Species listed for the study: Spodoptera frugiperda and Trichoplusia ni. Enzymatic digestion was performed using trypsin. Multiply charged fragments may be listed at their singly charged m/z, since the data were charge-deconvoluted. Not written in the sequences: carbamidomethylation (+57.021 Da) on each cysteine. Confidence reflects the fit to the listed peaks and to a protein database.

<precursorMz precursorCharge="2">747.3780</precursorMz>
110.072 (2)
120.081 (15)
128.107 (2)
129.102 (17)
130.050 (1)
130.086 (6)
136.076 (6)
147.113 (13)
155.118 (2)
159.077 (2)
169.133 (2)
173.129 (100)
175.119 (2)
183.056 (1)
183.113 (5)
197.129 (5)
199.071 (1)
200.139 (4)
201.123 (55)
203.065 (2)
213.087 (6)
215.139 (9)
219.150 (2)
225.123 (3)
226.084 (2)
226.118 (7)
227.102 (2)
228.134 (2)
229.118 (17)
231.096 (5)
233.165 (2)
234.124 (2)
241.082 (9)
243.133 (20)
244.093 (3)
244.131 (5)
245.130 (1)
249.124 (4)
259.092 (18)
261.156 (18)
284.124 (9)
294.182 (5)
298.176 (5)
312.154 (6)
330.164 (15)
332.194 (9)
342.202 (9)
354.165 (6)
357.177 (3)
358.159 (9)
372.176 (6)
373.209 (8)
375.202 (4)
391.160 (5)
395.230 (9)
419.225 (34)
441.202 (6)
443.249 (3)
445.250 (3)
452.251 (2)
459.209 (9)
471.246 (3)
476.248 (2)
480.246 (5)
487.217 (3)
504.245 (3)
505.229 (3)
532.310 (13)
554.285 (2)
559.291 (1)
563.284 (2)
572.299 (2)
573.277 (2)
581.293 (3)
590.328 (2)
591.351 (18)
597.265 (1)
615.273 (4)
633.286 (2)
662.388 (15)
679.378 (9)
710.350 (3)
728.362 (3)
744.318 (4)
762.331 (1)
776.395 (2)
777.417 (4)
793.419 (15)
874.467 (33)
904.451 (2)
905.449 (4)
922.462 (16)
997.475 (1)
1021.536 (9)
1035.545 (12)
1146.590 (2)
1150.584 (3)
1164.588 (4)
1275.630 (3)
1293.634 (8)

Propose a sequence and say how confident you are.
  SLEELENFLSANK: 99%

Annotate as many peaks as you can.
imm(F) 120.081; y1-H2O 129.102; y1-NH3 130.086; y1 147.113; internal SA 159.077; a2 173.129; b2-H2O 183.113; b2 201.123; internal LE-CO 215.139; internal LE-H2O 225.123; internal EN-H2O 226.084; internal EE-CO 231.096; internal EE-H2O 241.082; internal LE 243.133; internal EN 244.093; y2-NH3 244.131; internal EE 259.092; y2 261.156; b3-H2O 312.154; b3 330.164; y3 332.194; internal LEE-H2O 354.165; internal LEN 357.177; internal LEE 372.176; internal NFL 375.202; internal ENF 391.160; y4 419.225; b4-H2O 441.202; b4 459.209; internal LENF 504.245; y5 532.310; b5-H2O 554.285; y6 679.378; y7-NH3 776.395; y7 793.419; y8-H2O 904.451; y8 922.462; y9 1035.545; y10-H2O 1146.590; y10 1164.588; y11-H2O 1275.630; y11 1293.634

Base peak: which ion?
Ion: a2. m/z: 173.129. Corresponds to the first 2 residues (SL), charge 1+, minus CO.

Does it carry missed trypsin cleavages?
Missed cleavages: none.

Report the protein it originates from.
protein xylosyltransferase (SFRICE_000872, A0A2H1VNZ3, Spodoptera frugiperda), residues 366 to 378; the same sequence is also encoded elsewhere (other genes: 2).